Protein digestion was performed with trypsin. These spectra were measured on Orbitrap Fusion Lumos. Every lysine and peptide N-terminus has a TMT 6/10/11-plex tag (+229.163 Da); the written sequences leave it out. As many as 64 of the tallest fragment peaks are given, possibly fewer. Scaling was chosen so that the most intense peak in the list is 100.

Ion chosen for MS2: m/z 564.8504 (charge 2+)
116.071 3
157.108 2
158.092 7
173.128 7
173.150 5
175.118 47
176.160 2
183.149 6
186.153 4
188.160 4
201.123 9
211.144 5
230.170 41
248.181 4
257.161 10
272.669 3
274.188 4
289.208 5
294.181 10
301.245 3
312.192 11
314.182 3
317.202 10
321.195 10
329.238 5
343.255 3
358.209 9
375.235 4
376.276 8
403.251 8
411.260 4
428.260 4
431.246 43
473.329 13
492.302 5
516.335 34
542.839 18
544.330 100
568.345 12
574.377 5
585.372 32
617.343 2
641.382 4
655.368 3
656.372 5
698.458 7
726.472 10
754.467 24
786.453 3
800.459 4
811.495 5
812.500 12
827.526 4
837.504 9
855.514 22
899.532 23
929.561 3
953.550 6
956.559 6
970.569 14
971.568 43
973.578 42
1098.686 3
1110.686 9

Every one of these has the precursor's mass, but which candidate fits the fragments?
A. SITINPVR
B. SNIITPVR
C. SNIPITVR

The answer is SNIPITVR, option C. Totals of matched b and y ions: 5 for A, 9 for B and 12 for C.

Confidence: near certain
Peaks accounted for: 157.108: y_1-H2O, 158.092: y_1-NH3, 173.128: int. TV-CO, 175.118: y_1, 183.149: int. IP-CO, 201.123: int. TV, 211.144: int. IP, 230.170: whole tag, 257.161: y_2-NH3, 274.188: y_2, 289.208: a_1, 294.181: int. PIT-H2O, 312.192: int. PIT, 317.202: b_1, 358.209: y_3-NH3, 375.235: y_3, 403.251: a_2, 411.260: int. PITV, 431.246: b_2, 516.335: a_3, 544.330: b_3, 568.345: y_5-NH3, 585.372: y_5, 641.382: b_4, 698.458: y_6, 726.472: a_5, 754.467: b_5, 812.500: y_7, 837.504: b_6-H2O, 855.514: b_6